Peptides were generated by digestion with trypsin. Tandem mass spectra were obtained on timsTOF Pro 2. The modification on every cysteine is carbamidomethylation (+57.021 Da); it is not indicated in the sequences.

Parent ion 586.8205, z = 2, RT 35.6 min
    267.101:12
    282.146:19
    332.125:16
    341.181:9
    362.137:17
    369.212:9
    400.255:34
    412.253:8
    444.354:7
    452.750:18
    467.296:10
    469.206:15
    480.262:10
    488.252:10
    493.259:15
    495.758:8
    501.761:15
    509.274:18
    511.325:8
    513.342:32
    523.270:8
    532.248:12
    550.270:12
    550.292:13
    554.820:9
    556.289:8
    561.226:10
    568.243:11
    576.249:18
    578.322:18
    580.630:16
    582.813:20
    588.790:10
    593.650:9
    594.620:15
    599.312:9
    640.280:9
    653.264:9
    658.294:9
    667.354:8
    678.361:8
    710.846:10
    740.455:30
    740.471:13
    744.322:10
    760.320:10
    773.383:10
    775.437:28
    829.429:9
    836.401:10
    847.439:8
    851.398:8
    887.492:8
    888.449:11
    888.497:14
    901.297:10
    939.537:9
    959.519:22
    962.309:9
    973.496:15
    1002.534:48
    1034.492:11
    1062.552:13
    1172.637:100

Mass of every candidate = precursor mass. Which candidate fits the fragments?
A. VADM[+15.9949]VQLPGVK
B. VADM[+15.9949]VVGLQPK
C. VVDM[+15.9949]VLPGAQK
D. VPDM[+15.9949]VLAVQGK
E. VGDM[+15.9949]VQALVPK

Answer A: VADM[+15.9949]VQLPGVK. b and y ions with a match: 8 for A, 5 for B, 0 for C, 0 for D and 0 for E.

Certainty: firm
Interpreted peaks:
* 400.255 = y4
* 513.342 = y5
* 740.471 = y7
* 887.492 = y8
* 1002.534 = y9
* 501.761 = y9^2+
* 532.248 = b5
* 773.383 = b7
* 493.259 = y9-NH3^2+
* 554.820 = parent-CH4SO^2+
* 1172.637 = parent